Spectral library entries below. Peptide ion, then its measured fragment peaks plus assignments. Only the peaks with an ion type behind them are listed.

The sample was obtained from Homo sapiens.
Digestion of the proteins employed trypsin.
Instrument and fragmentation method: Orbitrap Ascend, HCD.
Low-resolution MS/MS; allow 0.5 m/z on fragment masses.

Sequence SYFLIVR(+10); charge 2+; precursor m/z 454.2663
120.03=17 [imm F] 136.11=16 [imm Y] 167.12=3 [y1-H2O] 185.07=15 [y1] 223.09=75 [a2] 233.15=7 [b2-H2O]
251.15=11 [b2] 266.16=6 [y2-H2O] 284.20=6 [y2] 379.21=4 [y3-H2O] 397.22=22 [y3] 398.15=5 [b3]
510.40=37 [y4] 639.38=2 [y5-H2O] 657.47=100 [y5] 820.48=2 [y6]
Assignment confidence: near certain

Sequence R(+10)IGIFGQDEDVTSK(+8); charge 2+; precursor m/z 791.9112
137.10=42 [y1-H2O] 155.07=29 [y1] 242.12=44 [y2] 343.23=48 [y3] 422.21=16 [a4] 571.35=17 [b10^2]
597.42=17 [b5] 654.37=33 [b6] 782.75=72 [p-H2O^2] 897.52=51 [b8] 911.44=18 [y8-H2O] 1026.52=30 [b9]
1141.53=100 [b10] 1142.34=22 [b10 13C] 1240.59=27 [b11]
Assignment confidence: near certain